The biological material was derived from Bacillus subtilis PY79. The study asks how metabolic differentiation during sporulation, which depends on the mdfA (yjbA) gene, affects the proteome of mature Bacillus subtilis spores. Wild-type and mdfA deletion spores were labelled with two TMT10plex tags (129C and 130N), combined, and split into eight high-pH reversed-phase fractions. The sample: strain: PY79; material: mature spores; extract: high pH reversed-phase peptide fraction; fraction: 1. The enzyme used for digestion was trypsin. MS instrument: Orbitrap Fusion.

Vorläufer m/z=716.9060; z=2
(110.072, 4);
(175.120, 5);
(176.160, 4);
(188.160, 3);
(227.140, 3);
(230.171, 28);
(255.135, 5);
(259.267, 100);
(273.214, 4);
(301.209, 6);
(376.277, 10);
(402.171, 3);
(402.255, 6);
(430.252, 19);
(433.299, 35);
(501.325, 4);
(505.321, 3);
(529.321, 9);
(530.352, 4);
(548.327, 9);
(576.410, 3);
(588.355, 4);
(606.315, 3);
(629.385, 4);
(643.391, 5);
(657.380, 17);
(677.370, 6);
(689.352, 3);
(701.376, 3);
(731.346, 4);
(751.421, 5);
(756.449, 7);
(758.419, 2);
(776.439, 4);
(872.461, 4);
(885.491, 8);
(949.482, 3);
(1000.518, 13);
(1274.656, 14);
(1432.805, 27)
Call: [TMT6plex]-AEVQVEN[Deamidated]GK[TMT6plex]
Est. probability: 99%
Other contenders: none in contention
Mods: a TMT 6/10/11-plex tag on the N-terminus, deamidation on N7 and a TMT 6/10/11-plex tag on K9
Elemental formula: C56[13C]8H107N13[15N]2O21
Source protein: Diaminopimelate epimerase (dapF, O32114)
Position in protein: 109-117
Organism: Bacillus subtilis
Observed mass: 1431.797 Da
Residues whose order the peaks leave open: none
Peak identities:
(110.072, 4) <unknown>;
(175.120, 5) <unknown>;
(176.160, 4) <unknown>;
(188.160, 3) <unknown>;
(227.140, 3) <unknown>;
(230.171, 28) <tag ion>;
(255.135, 5) <unknown>;
(259.267, 100) <unknown>;
(273.214, 4) <a1>;
(301.209, 6) <b1>;
(376.277, 10) <y1>;
(402.171, 3) <unknown>;
(402.255, 6) <a2>;
(430.252, 19) <b2>;
(433.299, 35) <y2>;
(501.325, 4) <a3>;
(505.321, 3) <unknown>;
(529.321, 9) <b3>;
(530.352, 4) <unknown>;
(548.327, 9) <y3>;
(576.410, 3) <unknown>;
(588.355, 4) <unknown>;
(606.315, 3) <unknown>;
(629.385, 4) <a4>;
(643.391, 5) <unknown>;
(657.380, 17) <b4>;
(677.370, 6) <y4>;
(689.352, 3) <unknown>;
(701.376, 3) <unknown>;
(731.346, 4) <unknown>;
(751.421, 5) <unknown>;
(756.449, 7) <b5>;
(758.419, 2) <unknown>;
(776.439, 4) <y5>;
(872.461, 4) <unknown>;
(885.491, 8) <b6>;
(949.482, 3) <unknown>;
(1000.518, 13) <b7>;
(1274.656, 14) <unknown>;
(1432.805, 27) <precursor>